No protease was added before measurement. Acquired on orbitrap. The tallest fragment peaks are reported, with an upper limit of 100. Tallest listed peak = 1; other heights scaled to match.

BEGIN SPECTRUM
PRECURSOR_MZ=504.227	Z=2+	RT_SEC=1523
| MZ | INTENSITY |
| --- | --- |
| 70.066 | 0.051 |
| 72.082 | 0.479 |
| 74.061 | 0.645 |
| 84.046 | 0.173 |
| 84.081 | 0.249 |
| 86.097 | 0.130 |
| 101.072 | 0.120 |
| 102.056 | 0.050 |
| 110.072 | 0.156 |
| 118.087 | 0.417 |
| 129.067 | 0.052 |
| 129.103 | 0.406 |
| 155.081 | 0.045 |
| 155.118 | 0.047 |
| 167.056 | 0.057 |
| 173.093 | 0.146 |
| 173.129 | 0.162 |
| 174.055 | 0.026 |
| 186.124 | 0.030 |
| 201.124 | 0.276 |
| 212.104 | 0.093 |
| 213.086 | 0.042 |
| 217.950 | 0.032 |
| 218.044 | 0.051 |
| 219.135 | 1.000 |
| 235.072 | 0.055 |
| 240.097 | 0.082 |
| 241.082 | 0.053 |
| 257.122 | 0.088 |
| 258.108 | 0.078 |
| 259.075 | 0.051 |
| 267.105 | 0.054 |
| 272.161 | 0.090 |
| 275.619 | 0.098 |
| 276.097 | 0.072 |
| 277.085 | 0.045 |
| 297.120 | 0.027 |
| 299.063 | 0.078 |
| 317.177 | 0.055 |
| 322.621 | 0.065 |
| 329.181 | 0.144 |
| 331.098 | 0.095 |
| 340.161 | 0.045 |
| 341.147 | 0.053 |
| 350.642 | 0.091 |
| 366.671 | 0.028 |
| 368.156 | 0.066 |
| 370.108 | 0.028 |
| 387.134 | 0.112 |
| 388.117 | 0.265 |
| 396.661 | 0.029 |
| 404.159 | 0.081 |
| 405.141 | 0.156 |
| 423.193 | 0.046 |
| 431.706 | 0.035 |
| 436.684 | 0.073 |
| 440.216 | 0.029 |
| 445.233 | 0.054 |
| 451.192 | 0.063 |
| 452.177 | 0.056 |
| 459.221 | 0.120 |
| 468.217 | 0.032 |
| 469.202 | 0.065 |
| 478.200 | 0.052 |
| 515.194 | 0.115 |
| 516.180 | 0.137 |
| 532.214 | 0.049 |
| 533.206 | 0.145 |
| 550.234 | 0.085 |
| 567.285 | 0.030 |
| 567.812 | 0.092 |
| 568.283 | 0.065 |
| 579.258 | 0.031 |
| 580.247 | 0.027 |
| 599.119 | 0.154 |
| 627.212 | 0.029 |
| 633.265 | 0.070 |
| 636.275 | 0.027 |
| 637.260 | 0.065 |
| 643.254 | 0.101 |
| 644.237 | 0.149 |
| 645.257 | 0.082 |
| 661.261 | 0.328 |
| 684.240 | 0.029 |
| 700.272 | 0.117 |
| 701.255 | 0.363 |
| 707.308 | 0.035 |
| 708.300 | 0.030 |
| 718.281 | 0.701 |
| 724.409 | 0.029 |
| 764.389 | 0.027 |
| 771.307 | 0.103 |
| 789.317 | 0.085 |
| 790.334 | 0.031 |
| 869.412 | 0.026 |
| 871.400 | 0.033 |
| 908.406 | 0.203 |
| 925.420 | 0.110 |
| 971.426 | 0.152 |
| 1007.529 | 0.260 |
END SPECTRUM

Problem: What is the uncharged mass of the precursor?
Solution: Neutral mass = 2 × (m/z − 1.00728) = 1006.439 Da.

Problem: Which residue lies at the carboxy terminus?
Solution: Residue: valine (V).

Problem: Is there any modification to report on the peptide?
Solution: Yes. Modification list: oxidation on M3.

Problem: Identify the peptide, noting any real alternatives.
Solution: QEM[Oxidation]QQGATV (near certain)

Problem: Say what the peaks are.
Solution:
  118.087 y1
  219.135 y2
  258.108 b2
  405.141 b3
  533.206 b4
  661.261 b5
  718.281 b6
  789.317 b7
  201.124 y2-18
  272.161 y3-18
  329.181 y4-18
  240.097 b2-18
  241.082 b2-17
  341.147 b3-64
  387.134 b3-18
  388.117 b3-17
  469.202 b4-64
  515.194 b4-18
  516.180 b4-17
  643.254 b5-18
  644.237 b5-17
  700.272 b6-18
  701.255 b6-17
  771.307 b7-18
  101.072 a1
  633.265 a5
  129.067 internal GA
  155.081 internal AT-18
  173.093 internal AT
  257.122 internal QQ
  259.075 internal EM[Oxidation]-18
  277.085 internal EM[Oxidation]
  404.159 internal M[Oxidation]QQ
  72.082 imm(V)
  74.061 imm(T)
  84.046 imm(E-18)
  102.056 imm(E)

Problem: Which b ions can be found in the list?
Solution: b2, b3, b4, b5, b6 and b7.

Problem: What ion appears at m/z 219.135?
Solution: m/z 219.135 is identified as y2, representing the last 2 residues (TV), charge 1+.

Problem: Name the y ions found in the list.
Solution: y1 and y2.

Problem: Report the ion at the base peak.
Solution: m/z 219.135 is due to y2, that is, the last 2 residues (TV), charge 1+.